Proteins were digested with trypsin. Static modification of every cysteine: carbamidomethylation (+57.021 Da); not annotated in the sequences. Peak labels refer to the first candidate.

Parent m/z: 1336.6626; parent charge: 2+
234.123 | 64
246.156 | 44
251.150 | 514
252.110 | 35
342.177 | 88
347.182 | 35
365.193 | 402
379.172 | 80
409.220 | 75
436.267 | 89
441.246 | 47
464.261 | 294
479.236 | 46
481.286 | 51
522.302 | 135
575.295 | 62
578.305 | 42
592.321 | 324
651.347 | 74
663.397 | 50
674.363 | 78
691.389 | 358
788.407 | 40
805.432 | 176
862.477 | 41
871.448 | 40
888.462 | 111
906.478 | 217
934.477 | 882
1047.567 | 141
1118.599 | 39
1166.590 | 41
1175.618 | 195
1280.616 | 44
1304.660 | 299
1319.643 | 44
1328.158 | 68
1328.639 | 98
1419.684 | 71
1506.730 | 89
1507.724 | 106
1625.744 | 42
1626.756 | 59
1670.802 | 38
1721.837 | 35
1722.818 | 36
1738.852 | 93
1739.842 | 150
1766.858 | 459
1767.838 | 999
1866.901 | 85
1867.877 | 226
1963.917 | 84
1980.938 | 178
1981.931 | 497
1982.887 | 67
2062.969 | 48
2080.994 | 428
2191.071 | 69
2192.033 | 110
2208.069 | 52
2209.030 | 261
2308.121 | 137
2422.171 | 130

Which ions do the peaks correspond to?
246.156 = y2, 409.220 = y3, 522.302 = y4, 651.347 = y5, 934.477 = y7, 1047.567 = y8, 1118.599 = y9, 1175.618 = y10, 1304.660 = y11, 1419.684 = y12, 1506.730 = y13, 1867.877 = y16, 1981.931 = y17, 2080.994 = y18, 2308.121 = y20, 2422.171 = y21, 251.150 = b2, 365.193 = b3, 464.261 = b4, 592.321 = b5, 691.389 = b6, 805.432 = b7, 906.478 = b8, 1166.590 = b10, 1625.744 = b15, 1738.852 = b16, 1963.917 = y17-H2O, 2062.969 = y18-H2O, 2192.033 = y19-NH3, 347.182 = b3-H2O, 575.295 = b5-NH3, 674.363 = b6-NH3, 788.407 = b7-NH3, 888.462 = b8-H2O, 436.267 = a4, 663.397 = a6, 1328.158 = parent-NH3²⁺, 252.110 = int HN, 342.177 = int NVQ, 441.246 = int NVQV, 479.236 = int HNVQ, 1507.724 = y13 13C, 1626.756 = b15 13C, 1739.842 = b16 13C

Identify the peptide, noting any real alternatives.
LHNVQVNTPYSDEGALPWELYAR, confident

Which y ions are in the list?
y2, y3, y4, y5, y7, y8, y9, y10, y11, y12, y13, y16, y17, y18, y20 and y21.

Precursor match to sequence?
Error +2.8 ppm vs. calculated m/z 1336.6588.

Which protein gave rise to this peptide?
K Homology domain-containing protein (SMACR_06322, A0A8S9A2Y0), residues 495 to 517.